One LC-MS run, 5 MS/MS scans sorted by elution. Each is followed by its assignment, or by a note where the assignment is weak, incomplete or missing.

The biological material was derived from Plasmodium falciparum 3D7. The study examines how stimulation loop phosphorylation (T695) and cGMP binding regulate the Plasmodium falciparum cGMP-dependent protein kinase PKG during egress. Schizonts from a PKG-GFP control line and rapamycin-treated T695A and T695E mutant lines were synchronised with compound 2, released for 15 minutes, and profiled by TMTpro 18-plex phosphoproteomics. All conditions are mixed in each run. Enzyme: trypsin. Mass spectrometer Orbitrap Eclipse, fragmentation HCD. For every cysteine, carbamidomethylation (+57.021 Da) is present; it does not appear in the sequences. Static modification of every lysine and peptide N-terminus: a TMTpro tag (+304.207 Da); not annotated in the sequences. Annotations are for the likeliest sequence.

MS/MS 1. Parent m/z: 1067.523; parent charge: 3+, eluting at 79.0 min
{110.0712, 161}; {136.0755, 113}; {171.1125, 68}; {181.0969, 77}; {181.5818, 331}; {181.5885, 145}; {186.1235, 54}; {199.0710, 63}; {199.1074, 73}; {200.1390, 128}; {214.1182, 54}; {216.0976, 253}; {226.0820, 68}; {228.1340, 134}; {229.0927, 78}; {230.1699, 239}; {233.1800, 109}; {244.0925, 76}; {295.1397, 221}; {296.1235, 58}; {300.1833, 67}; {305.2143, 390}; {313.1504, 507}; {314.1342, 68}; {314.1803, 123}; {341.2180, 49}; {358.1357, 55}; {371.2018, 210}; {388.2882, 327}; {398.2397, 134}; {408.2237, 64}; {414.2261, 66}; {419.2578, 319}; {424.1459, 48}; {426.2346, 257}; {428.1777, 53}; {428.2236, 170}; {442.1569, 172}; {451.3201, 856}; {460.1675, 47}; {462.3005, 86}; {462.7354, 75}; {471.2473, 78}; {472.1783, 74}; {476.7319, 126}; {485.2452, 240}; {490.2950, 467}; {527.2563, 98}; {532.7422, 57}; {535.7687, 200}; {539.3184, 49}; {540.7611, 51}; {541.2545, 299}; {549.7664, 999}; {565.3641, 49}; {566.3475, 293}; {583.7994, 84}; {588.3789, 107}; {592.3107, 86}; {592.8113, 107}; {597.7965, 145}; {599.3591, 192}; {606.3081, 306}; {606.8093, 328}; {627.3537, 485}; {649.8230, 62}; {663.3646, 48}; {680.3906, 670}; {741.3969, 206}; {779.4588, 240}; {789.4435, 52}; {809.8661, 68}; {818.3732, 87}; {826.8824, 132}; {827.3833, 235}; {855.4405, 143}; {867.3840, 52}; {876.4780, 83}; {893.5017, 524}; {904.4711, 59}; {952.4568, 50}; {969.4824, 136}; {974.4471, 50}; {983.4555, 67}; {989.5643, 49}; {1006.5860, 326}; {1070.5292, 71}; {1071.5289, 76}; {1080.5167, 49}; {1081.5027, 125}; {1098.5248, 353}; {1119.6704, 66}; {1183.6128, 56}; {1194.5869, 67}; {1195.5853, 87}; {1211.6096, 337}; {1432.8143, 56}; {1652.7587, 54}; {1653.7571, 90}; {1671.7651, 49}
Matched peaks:
| m/z | ion |
|---|---|
| 451.32 | y1 +K |
| 566.35 | y2 +D |
| 680.39 | y3 +N |
| 779.46 | y4 +V |
| 893.50 | y5 +N |
| 1006.59 | y6 +I |
| 1119.67 | y7 +I |
| 419.26 | b1 +N |
| 490.30 | b2 +A |
| 627.35 | b3 +H |
| 314.18 | b3++ |
| 741.40 | b4 +N |
| 371.20 | b4++ |
| 855.44 | b5 +N |
| 428.22 | b5++ |
| 969.48 | b6 +N |
| 485.25 | b6++ |
| 1098.52 | b7 +E |
| 549.77 | b7++ |
| 1211.61 | b8 +I |
| 606.31 | b8++ |
| 649.82 | b9++ +S |
| 663.36 | y3-NH3 |
| 876.48 | y5-NH3 |
| 989.56 | y6-NH3 |
| 952.46 | b6-NH3 |
| 476.73 | b6-NH3++ |
| 1080.52 | b7-H2O |
| 1081.50 | b7-NH3 |
| 540.76 | b7-H2O++ |
| 541.25 | b7-NH3++ |
| 1194.59 | b8-NH3 |
| 597.80 | b8-NH3++ |
| 462.30 | a2 |
| 599.36 | a3 |
| 1070.53 | a7 |
| 1183.61 | a8 |
| 171.11 | int PT-CO |
| 181.10 | int PT-H2O |
| 186.12 | int NV-CO |
| 199.11 | int PT |
| 200.14 | int NI-CO |
| 214.12 | int NV |
| 216.10 | int TN |
| 226.08 | int NE-H2O |
| 228.13 | int NI |
| 229.09 | int NN |
| 244.09 | int NE |
| 295.14 | int PTN-H2O |
| 296.12 | int TDP-H2O |
| 313.15 | int PTN |
| 314.13 | int TDP |
| 341.22 | int NII |
| 358.14 | int NNE |
| 426.23 | int PTNI |
| 428.18 | int DPTN |
| 472.18 | int NNNE |
| 539.32 | int PTNII |
| 110.07 | imm H |
| 305.21 | whole tag |
| 606.81 | b8++ 13C |
| 1071.53 | a7 13C |
| 1195.59 | b8-NH3 13C |
Best candidate: NAHNNNEISS[Phospho]STDPTNIINVNDK selected as M+1
Chance of being right: 0.30
Runners-up: NAHNNNEISSS[Phospho]TDPTNIINVNDK selected as M+1, probability 0.20; NAHNNNEISSSTDPT[Phospho]NIINVNDK selected as M+1, probability 0.20; NAHNNNEISSST[Phospho]DPTNIINVNDK selected as M+1, probability 0.15
The site of the modification is ambiguous.

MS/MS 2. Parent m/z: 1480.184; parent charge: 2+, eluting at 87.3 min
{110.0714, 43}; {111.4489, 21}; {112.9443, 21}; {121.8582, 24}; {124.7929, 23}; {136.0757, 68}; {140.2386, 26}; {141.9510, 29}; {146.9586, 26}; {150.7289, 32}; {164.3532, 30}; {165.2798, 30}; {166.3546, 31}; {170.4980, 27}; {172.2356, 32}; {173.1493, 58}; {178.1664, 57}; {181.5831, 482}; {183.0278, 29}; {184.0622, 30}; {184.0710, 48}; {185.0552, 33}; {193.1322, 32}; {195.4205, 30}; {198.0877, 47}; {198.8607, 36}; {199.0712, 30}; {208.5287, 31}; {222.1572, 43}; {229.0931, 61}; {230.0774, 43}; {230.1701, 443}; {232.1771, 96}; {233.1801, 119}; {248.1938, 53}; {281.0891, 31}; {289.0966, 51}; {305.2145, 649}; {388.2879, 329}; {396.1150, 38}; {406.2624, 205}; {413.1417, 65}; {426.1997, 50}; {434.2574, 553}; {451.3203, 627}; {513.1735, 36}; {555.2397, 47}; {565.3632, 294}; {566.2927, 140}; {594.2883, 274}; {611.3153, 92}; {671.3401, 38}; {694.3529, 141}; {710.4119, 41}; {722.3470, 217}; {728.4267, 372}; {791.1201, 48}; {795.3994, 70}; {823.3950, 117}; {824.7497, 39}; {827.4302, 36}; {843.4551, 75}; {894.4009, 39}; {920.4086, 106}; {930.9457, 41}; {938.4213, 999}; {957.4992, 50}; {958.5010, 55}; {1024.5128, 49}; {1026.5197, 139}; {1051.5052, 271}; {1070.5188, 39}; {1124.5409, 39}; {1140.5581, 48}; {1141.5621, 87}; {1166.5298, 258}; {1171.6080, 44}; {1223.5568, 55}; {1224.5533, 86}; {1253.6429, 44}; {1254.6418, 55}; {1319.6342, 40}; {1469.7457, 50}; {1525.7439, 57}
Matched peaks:
| m/z | ion |
|---|---|
| 451.32 | y1 +K |
| 565.36 | y2 +N |
| 728.43 | y3 +Y |
| 843.46 | y4 +D |
| 957.50 | y5 +N |
| 434.26 | b1 +E |
| 594.29 | b2 +C |
| 722.35 | b3 +Q |
| 823.40 | b4 +T |
| 938.42 | b5 +D |
| 1051.51 | b6 +L |
| 1166.53 | b7 +N[Deamidated] |
| 1223.56 | b8 +G |
| 710.41 | y3-H2O |
| 1026.52 | y6-H2O |
| 1140.56 | y7-H2O |
| 1253.64 | y8-H2O |
| 1070.52 | y17-H3PO4++ |
| 920.41 | b5-H2O |
| 406.26 | a1 |
| 566.29 | a2 |
| 694.35 | a3 |
| 795.40 | a4 |
| 230.08 | int ND |
| 289.10 | int CQ |
| 136.08 | imm Y |
| 305.21 | whole tag |
| 958.50 | y5 13C |
| 1254.64 | y8-H2O 13C |
Best candidate: ECQTDLN[Deamidated]GIGT[Phospho]NLNSNDYNK
Chance of being right: 0.85

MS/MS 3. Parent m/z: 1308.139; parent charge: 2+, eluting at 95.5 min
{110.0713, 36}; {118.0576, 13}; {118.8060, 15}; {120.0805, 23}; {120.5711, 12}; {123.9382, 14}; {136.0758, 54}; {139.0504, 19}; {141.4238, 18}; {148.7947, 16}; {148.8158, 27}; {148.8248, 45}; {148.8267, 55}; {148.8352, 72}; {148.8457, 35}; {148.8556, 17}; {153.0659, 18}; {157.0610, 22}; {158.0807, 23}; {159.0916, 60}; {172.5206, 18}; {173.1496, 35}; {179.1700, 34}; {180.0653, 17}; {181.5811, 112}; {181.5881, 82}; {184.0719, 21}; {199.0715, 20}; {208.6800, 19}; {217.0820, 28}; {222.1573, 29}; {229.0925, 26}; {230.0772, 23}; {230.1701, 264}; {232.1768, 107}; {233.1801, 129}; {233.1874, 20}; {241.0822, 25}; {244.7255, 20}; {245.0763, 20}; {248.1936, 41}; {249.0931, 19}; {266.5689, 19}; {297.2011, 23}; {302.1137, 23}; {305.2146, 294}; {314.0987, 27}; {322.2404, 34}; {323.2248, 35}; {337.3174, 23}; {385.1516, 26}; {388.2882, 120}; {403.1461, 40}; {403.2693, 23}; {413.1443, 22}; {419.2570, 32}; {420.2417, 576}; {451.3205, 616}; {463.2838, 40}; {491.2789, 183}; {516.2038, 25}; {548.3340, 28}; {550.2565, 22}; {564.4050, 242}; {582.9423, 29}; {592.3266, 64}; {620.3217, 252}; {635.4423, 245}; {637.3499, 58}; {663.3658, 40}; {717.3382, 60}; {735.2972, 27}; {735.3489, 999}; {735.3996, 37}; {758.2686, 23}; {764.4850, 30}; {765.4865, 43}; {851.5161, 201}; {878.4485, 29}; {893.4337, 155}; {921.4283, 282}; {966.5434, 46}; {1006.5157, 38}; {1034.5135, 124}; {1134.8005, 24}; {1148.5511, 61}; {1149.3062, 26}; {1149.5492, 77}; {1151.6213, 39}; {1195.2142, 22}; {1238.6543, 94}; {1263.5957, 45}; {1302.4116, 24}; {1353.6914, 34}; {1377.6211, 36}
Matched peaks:
| m/z | ion |
|---|---|
| 451.32 | y1 +K |
| 564.41 | y2 +L |
| 635.44 | y3 +A |
| 764.49 | y4 +E |
| 851.52 | y5 +S |
| 966.54 | y6 +D |
| 1151.62 | y8 +NA |
| 1238.65 | y9 +S |
| 1353.69 | y10 +N[Deamidated] |
| 420.24 | b1 +D |
| 491.28 | b2 +A |
| 620.32 | b3 +E |
| 735.35 | b4 +D |
| 921.43 | b5 +W |
| 1034.51 | b6 +L |
| 1148.55 | b7 +N |
| 1377.62 | b9 +NN[Deamidated] |
| 717.34 | b4-H2O |
| 463.28 | a2 |
| 592.33 | a3 |
| 893.43 | a5 |
| 1006.52 | a6 |
| 199.07 | int SE-H2O |
| 217.08 | int SE |
| 229.09 | int NN |
| 230.08 | int NN[Deamidated] |
| 245.08 | int ED |
| 302.11 | int DW |
| 403.15 | int ADSE |
| 159.09 | imm W |
| 305.21 | whole tag |
| 1149.55 | b7 13C |
Best candidate: DAEDWLNNN[Deamidated]SNADSEALK
Chance of being right: 0.50
Runners-up: DAEDWLNN[Deamidated]NSNADSEALK, probability 0.30; DAEDWLN[Deamidated]NNSNADSEALK, probability 0.15
The site of the modification is ambiguous.

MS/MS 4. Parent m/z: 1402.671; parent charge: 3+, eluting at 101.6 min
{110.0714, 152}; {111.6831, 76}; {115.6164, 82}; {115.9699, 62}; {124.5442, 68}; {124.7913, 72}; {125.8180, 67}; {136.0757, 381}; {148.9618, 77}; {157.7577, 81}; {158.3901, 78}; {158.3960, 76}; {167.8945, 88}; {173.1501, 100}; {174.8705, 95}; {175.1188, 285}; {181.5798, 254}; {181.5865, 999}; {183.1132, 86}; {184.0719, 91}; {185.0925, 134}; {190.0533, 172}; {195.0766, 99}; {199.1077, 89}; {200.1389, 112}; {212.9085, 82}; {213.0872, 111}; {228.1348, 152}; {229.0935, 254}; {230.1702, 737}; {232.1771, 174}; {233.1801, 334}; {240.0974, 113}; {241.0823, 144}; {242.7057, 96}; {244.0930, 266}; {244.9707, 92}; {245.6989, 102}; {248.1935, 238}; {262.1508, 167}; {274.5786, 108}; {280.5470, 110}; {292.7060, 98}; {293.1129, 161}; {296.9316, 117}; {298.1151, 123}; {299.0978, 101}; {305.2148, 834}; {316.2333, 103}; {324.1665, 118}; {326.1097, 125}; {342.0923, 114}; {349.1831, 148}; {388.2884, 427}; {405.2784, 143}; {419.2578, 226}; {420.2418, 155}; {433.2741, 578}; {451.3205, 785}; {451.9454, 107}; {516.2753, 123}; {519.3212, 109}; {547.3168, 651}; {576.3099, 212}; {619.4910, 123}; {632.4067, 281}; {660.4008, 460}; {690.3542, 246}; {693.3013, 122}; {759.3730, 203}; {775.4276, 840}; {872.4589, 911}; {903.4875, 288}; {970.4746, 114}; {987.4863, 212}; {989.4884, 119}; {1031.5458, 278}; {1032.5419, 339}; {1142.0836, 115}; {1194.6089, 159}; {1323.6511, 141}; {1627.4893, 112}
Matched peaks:
| m/z | ion |
|---|---|
| 175.12 | y1 +R |
| 262.15 | y2 +S |
| 349.18 | y3 +S |
| 576.31 | y5 +NL |
| 690.35 | y6 +N |
| 433.27 | b1 +Q |
| 547.32 | b2 +N |
| 660.40 | b3 +I |
| 775.43 | b4 +D |
| 903.49 | b5 +Q |
| 1031.55 | b6 +Q |
| 1194.61 | b7 +Y |
| 1323.65 | b8 +E |
| 759.37 | y7-H3PO4 |
| 872.46 | y8-H3PO4 |
| 987.49 | y9-H3PO4 |
| 405.28 | a1 |
| 519.32 | a2 |
| 632.41 | a3 |
| 136.08 | imm Y |
| 305.21 | whole tag |
| 1032.54 | b6 13C |
Best candidate: QNIDQQYEINNSYDVISNDKEDIS[Phospho]NNLSSR selected as M+2
Chance of being right: 0.99

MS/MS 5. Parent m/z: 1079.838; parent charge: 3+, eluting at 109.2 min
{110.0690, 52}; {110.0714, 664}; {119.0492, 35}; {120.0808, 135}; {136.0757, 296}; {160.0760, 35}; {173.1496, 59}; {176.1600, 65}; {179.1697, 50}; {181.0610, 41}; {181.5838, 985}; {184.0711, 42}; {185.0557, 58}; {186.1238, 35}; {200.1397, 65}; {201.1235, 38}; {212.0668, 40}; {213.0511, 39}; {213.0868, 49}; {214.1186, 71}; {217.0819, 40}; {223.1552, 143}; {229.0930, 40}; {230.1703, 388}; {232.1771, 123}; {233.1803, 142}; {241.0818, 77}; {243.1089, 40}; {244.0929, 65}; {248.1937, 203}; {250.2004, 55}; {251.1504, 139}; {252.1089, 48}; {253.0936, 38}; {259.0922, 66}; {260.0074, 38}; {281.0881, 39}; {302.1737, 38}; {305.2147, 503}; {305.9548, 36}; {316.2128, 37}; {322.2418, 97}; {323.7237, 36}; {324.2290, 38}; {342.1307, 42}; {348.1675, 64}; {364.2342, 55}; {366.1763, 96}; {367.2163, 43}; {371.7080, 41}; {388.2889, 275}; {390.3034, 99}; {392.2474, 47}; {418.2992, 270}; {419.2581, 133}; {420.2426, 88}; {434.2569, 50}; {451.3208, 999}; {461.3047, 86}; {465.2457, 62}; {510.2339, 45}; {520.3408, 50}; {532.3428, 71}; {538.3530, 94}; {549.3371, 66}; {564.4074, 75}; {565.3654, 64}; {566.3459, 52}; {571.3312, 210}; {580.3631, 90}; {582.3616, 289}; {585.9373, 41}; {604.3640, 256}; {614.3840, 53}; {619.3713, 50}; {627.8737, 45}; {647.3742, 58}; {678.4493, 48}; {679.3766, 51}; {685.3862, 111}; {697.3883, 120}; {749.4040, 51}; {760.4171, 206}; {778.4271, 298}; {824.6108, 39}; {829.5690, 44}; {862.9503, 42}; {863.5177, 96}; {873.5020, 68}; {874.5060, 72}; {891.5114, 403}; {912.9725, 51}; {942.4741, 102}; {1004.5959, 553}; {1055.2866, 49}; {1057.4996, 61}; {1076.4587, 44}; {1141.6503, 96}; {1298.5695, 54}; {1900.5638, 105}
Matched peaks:
| m/z | ion |
|---|---|
| 451.32 | y1 +K |
| 582.36 | y2 +M |
| 697.39 | y3 +D |
| 942.47 | y5 +NM |
| 1057.50 | y6 +D |
| 418.30 | b1 +I |
| 604.36 | b3 +AD |
| 778.43 | b5 +SS |
| 891.51 | b6 +L |
| 1004.60 | b7 +L |
| 1141.65 | b8 +H |
| 571.33 | b8++ |
| 627.87 | b9++ +I |
| 685.39 | b10++ +D |
| 679.38 | y3-H2O |
| 1298.57 | y8-NH3 |
| 760.42 | b5-H2O |
| 873.50 | b6-H2O |
| 390.30 | a1 |
| 863.52 | a6 |
| 201.12 | int SL |
| 223.16 | int LH-CO |
| 241.08 | int EE-H2O |
| 243.11 | int NQ |
| 244.09 | int EN |
| 251.15 | int LH |
| 259.09 | int EE |
| 364.23 | int LLH |
| 366.18 | int HID |
| 110.07 | imm H |
| 305.21 | whole tag |
| 874.51 | b6-H2O 13C |
Best candidate: IADSSLLHIDENQT[Phospho]EEDNMDMK selected as M+1
Chance of being right: 0.75
Runners-up: IADSSLLHIDEN[Deamidated]QT[Phospho]EEDNMDMK, probability 0.15; IADSSLLHIDENQ[Deamidated]T[Phospho]EEDNMDMK, probability 0.05
A deamidated peptide is hard to tell from a heavier isotope of the unmodified one.